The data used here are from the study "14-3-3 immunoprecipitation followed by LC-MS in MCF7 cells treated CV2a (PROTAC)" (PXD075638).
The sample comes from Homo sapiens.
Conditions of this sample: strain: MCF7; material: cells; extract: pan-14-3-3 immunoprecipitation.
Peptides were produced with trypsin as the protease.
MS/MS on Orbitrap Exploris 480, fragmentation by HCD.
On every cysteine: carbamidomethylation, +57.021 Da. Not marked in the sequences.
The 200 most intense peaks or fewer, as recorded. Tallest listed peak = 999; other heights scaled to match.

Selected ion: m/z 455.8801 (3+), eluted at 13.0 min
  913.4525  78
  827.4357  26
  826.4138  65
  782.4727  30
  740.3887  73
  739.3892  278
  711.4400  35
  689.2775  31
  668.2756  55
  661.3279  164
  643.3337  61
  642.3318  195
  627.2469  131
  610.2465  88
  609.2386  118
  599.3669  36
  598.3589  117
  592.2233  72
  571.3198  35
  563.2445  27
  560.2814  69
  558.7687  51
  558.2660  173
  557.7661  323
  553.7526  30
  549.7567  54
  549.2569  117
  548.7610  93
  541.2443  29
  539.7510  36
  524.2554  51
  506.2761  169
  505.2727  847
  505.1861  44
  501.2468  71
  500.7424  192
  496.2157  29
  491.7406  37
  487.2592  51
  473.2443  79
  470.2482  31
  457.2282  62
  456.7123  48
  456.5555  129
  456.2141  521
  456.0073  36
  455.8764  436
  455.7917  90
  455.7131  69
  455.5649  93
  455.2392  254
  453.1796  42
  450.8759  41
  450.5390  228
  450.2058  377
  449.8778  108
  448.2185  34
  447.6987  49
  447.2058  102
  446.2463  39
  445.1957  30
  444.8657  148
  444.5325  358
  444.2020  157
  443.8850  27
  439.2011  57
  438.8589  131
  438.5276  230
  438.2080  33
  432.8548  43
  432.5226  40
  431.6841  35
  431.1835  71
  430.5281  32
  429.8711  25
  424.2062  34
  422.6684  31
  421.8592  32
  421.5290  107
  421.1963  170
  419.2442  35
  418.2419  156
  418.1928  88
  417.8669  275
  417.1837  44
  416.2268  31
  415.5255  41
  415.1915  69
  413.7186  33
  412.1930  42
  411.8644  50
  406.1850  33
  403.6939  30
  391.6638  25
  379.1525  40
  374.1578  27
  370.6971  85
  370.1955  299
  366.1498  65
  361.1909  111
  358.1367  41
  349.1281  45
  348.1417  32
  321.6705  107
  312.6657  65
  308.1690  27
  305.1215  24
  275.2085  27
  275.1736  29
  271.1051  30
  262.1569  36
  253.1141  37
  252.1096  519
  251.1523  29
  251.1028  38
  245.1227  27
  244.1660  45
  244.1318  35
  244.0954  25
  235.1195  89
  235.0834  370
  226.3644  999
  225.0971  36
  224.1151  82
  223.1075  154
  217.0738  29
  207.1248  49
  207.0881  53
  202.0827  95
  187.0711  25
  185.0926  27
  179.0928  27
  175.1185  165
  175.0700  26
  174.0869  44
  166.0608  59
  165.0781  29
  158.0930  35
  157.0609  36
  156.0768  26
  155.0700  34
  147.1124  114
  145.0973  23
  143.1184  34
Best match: NHNSSSPHSGVSR
Chance of being right: 99%
Also possible: none
Theoretical neutral mass: 1364.6181 Da; Error: +0.2 ppm; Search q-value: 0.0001; Protein: Mitogen-activated protein kinase kinase kinase 3 (MAP3K3, Q99759); Organism: Homo sapiens; Neutral mass: 1364.618 Da; Order not fixed by the main ion series: G10-S12
Annotated peaks:
  175.1185 y1
  418.2419 y4
  505.2727 y5
  642.3318 y6
  321.6705 y6 2+
  739.3892 y7
  370.1955 y7 2+
  826.4138 y8
  413.7186 y8 2+
  913.4525 y9
  500.7424 y10 2+
  557.7661 y11 2+
  417.8669 y12 3+
  252.1096 b2
  366.1498 b3
  453.1796 b4
  627.2469 b6
  431.1835 b8 2+
  158.0930 y1-NH3
  245.1227 y2-NH3
  487.2592 y5-H2O
  244.1318 y5-H2O 2+
  312.6657 y6-H2O 2+
  361.1909 y7-H2O 2+
  448.2185 y9-H2O 2+
  491.7406 y10-H2O 2+
  548.7610 y11-H2O 2+
  549.2569 y11-NH3 2+
  235.0834 b2-NH3
  348.1417 b3-H2O
  349.1281 b3-NH3
  609.2386 b6-H2O
  305.1215 b6-H2O 2+
  422.6684 b8-NH3 2+
  224.1151 a2
  449.8778 prec-H2O 3+
  450.2058 prec-NH3 3+
  455.8764 prec 3+
  157.0609 internal SS-H2O
  174.0869 internal NS-CO
  175.0700 internal SS
  185.0926 internal SP
  202.0827 internal NS
  207.0881 internal HS-H2O
  207.1248 internal PH-CO
  225.0971 internal HS
  235.1195 internal PH
  253.1141 b2 iso1
  370.6971 y7 2+ iso1
  419.2442 y4 iso1
  431.6841 b8 2+ iso1
  450.5390 prec-NH3 3+ iso1
  450.8759 prec-NH3 3+ iso2
  456.2141 prec 3+ iso1
  501.2468 y10 2+ iso1
  506.2761 y5 iso1
  549.7567 y11-NH3 2+ iso1
  558.2660 y11 2+ iso1
  558.7687 y11 2+ iso2
  610.2465 b6-H2O iso1
  643.3337 y6 iso1
  740.3887 y7 iso1